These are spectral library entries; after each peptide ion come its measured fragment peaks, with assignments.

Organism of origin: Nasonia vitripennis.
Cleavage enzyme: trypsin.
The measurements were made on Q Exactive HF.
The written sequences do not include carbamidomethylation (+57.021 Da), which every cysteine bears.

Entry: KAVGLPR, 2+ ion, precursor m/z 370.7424
70.07	61	imm. P
72.08	121	imm. V
73.05	41	?
84.04	17	?
84.08	999	imm. K-NH3
86.10	176	imm. L/I
91.06	40	?
101.11	102	a1
102.09	35	?
110.07	35	?
120.08	31	?
129.05	53	?
129.10	840	?
130.09	35	?
136.08	54	?
147.07	16	?
147.11	44	?
157.13	17	?
175.12	183	y1
197.16	153	?
198.12	14	?
224.18	49	?
225.16	66	?
228.13	15	int. AVG
242.18	53	?
285.01	89	?
311.21	38	?
338.22	16	b4-H2O
339.20	36	b4-NH3
355.07	115	?
356.23	30	b4
362.23	310	precursor-NH3(2+)
368.23	45	y3-NH3
385.25	331	y3
463.76	30	?
482.27	73	?
499.30	659	?
612.38	504	y6
622.37	28	?
623.36	16	?
Probability correct: 0.85